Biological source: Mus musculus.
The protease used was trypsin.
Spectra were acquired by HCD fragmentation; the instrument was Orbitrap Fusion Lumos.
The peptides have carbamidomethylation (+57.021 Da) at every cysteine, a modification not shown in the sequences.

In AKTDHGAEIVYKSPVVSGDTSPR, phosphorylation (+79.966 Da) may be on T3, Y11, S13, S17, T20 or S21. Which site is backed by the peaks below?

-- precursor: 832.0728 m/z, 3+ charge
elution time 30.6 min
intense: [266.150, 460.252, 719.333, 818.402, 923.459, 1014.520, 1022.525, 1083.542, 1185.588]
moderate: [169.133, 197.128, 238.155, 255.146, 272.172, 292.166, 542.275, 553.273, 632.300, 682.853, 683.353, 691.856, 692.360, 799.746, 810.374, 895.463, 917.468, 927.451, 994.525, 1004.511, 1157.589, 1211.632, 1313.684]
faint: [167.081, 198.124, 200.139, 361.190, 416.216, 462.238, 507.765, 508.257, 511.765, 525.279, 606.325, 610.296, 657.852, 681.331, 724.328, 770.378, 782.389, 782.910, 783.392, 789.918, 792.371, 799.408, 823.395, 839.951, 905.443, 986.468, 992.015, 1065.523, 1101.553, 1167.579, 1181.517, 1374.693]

S13 is the site: AKTDHGAEIVYKS(+79.97)PVVSGDTSPR. Compatible with y11 at 1181.517, b11 at 1185.588 and b12 at 1313.684: S13. Not compatible: Y11. The modification must be on S13, not on S17, to fit y7 at 719.333, y8 at 818.402 and y10 at 1014.520. The ion evidence from y7 at 719.333, y8 at 818.402 and y10 at 1014.520 matches a modified S13 and not a modification on T20.

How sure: 0.99
Peaks accounted for: int PV-CO = 169.133 | int PV = 197.128 | b2 = 200.139 | y2-NH3 = 255.146 | y2 = 272.172 | int YK = 292.166 | b4 = 416.216 | y4 = 460.252 | y10 2+ = 507.765 | b10 2+ = 511.765 | a5 = 525.279 | y11-H3PO4 2+ = 542.275 | b5 = 553.273 | y12-H3PO4 2+ = 606.325 | b6 = 610.296 | y6 = 632.300 | b7 = 681.331 | b13-H3PO4 2+ = 691.856 | b13-H3PO4 2+ 13C = 692.360 | y7 = 719.333 | b15-H3PO4 2+ = 789.918 | b8-H2O = 792.371 | p-H3PO4 3+ = 799.408 | b8 = 810.374 | y8 = 818.402 | a9 = 895.463 | b9-H2O = 905.443 | y9 = 917.468 | b9 = 923.459 | a10 = 994.525 | b10-H2O = 1004.511 | y10 = 1014.520 | b10 = 1022.525 | y11-H3PO4 = 1083.542 | a11 = 1157.589 | b11-H2O = 1167.579 | y11 = 1181.517 | b11 = 1185.588 | y12-H3PO4 = 1211.632 | b12 = 1313.684 | y13-H3PO4 = 1374.693